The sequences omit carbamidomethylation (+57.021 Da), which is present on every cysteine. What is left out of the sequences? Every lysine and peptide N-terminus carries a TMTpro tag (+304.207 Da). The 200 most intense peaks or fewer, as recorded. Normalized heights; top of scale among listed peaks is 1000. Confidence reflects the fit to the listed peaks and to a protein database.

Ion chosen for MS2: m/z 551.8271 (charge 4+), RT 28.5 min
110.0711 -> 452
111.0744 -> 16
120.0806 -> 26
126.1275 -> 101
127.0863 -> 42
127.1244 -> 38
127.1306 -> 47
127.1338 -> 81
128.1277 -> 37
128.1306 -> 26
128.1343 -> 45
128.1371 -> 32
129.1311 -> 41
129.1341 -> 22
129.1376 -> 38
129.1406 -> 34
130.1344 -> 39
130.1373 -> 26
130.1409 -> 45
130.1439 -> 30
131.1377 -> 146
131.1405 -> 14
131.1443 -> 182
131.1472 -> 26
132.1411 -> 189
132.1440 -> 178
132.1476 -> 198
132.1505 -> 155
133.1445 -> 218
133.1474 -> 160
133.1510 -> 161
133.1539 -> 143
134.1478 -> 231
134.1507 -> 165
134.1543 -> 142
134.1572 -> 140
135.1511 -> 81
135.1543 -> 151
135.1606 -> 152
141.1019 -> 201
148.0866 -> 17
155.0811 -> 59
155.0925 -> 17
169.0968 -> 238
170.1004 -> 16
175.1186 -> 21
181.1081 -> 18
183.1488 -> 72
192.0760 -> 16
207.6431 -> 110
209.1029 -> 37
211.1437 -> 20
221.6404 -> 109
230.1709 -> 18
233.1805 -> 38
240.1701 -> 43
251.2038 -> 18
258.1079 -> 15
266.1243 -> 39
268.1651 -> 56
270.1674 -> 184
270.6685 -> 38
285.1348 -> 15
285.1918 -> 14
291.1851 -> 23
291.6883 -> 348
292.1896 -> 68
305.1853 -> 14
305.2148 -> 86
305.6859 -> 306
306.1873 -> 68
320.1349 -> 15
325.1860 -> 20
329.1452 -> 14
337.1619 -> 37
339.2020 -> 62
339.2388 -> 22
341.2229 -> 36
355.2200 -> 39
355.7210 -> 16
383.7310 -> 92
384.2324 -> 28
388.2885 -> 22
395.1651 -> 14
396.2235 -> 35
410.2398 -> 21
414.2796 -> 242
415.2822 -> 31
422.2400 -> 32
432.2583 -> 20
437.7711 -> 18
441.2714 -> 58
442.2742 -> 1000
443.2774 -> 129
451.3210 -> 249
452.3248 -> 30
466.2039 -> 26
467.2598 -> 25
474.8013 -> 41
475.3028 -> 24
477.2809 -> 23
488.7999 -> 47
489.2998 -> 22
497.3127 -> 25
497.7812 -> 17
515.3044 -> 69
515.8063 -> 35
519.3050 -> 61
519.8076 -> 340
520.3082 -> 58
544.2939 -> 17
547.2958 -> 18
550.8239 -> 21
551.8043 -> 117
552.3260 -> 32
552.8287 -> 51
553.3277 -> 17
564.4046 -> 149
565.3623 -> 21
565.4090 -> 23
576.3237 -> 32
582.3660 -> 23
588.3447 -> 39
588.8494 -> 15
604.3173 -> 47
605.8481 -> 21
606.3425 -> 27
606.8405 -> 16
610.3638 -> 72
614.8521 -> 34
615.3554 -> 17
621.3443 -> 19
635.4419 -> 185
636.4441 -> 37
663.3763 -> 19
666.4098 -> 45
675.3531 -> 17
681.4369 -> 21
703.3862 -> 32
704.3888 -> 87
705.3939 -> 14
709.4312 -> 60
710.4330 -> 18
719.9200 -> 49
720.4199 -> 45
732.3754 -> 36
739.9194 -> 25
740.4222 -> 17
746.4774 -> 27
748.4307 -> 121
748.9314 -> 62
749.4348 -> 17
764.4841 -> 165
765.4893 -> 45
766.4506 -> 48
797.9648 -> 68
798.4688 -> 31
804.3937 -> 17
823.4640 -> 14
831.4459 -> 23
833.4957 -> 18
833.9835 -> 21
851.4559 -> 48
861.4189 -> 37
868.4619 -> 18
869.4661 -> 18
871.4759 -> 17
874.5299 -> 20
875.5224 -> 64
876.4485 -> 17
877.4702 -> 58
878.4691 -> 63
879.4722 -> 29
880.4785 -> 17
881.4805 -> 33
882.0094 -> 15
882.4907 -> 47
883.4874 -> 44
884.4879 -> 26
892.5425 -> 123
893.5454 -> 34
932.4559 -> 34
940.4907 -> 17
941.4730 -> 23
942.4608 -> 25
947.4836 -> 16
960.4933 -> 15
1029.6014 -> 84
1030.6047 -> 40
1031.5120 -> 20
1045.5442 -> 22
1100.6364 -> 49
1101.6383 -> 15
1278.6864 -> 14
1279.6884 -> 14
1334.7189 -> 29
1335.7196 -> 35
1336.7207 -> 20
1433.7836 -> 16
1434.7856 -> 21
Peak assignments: 451.3210 is y1+ +K | 564.4046 is y2+ +L | 635.4419 is y3+ +A | 764.4841 is y4+ +E | 892.5425 is y5+ +Q | 1029.6014 is y6+ +H | 515.3044 is y6++ | 1100.6364 is y7+ +A | 614.8521 is y8++ +Q | 410.2398 is y8+++ | 719.9200 is y10++ +PI | 748.4307 is y11++ +G | 797.9648 is y12++ +V | 882.0094 is y14++ +PA | 442.2742 is b1+ +H | 221.6404 is b1++ | 270.1674 is b2++ +P | 610.3638 is b3+ +A | 305.6859 is b3++ | 709.4312 is b4+ +V | 355.2200 is b4++ | 766.4506 is b5+ +G | 383.7310 is b5++ | 432.2583 is b6++ +P | 488.7999 is b7++ +I | 588.3447 is b9++ +QA | 746.4774 is y4-H2O+ | 874.5299 is y5-H2O+ | 875.5224 is y5-NH3+ | 437.7711 is y5-H2O++ | 605.8481 is y8-H2O++ | 606.3425 is y8-NH3++ | 739.9194 is y11-NH3++ | 414.2796 is a1+ | 582.3660 is a3+ | 681.4369 is a4+ | 127.0863 is internal GP-CO | 141.1019 is internal PA-CO | 155.0811 is internal GP | 169.0968 is internal PA | 181.1081 is internal AH-CO | 183.1488 is internal PI-CO | 209.1029 is internal AH | 211.1437 is internal PI | 258.1079 is internal QE | 266.1243 is internal HQ | 268.1651 is internal PAV | 325.1860 is internal PAVG | 329.1452 is internal QEA | 337.1619 is internal QAH | 339.2020 is internal PIQ | 395.1651 is internal HQE | 396.2235 is internal GPIQ | 422.2400 is internal PAVGP | 466.2039 is internal AHQE | 547.2958 is internal PIQAH | 675.3531 is internal PIQAHQ | 110.0711 is Imm-H | 305.2148 is cleaved tag | 126.1275 is tag reporter | 127.1244 is tag reporter | 127.1306 is tag reporter | 127.1338 is tag reporter | 128.1277 is tag reporter | 128.1306 is tag reporter | 128.1343 is tag reporter | 128.1371 is tag reporter | 129.1311 is tag reporter | 129.1341 is tag reporter | 129.1376 is tag reporter | 129.1406 is tag reporter | 130.1344 is tag reporter | 130.1373 is tag reporter | 130.1409 is tag reporter | 130.1439 is tag reporter | 131.1377 is tag reporter | 131.1405 is tag reporter | 131.1443 is tag reporter | 131.1472 is tag reporter | 132.1411 is tag reporter | 132.1440 is tag reporter | 132.1476 is tag reporter | 132.1505 is tag reporter | 133.1445 is tag reporter | 133.1474 is tag reporter | 133.1510 is tag reporter | 133.1539 is tag reporter | 134.1478 is tag reporter | 134.1507 is tag reporter | 134.1543 is tag reporter | 134.1572 is tag reporter | 135.1511 is tag reporter | 135.1543 is tag reporter | 135.1606 is tag reporter | 111.0744 is Imm-H isotope | 170.1004 is internal PA isotope | 270.6685 is b2++ isotope | 306.1873 is b3++ isotope | 355.7210 is b4++ isotope | 384.2324 is b5++ isotope | 415.2822 is a1+ isotope | 443.2774 is b1+ isotope | 452.3248 is y1+ isotope | 489.2998 is b7++ isotope | 515.8063 is y6++ isotope | 565.4090 is y2+ isotope | 588.8494 is b9++ isotope | 606.8405 is y8-NH3++ isotope | 615.3554 is y8++ isotope | 636.4441 is y3+ isotope | 710.4330 is b4+ isotope | 720.4199 is y10++ isotope | 740.4222 is y11-NH3++ isotope | 748.9314 is y11++ isotope | 749.4348 is y11++ 2nd isotope | 765.4893 is y4+ isotope | 798.4688 is y12++ isotope | 893.5454 is y5+ isotope | 1030.6047 is y6+ isotope | 1101.6383 is y7+ isotope
Candidate peptides:
1) HPAVGPIQAHQEALK (99%)
Molecular formula: C87[13C]14H164N24[15N]4O26
Monoisotopic mass: 2203.2723 Da
Cleavages seen: 14 of 14
Stretches of unproven order: none

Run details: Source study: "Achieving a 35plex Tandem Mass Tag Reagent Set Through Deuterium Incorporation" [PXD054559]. The sample was sourced from Homo sapiens. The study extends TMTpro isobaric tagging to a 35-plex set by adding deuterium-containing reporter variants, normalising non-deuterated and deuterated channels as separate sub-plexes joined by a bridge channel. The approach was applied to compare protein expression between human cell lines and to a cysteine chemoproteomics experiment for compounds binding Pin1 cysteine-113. Recorded for this sample: material: cells. Cleaved with trypsin. Fragmented using HCD.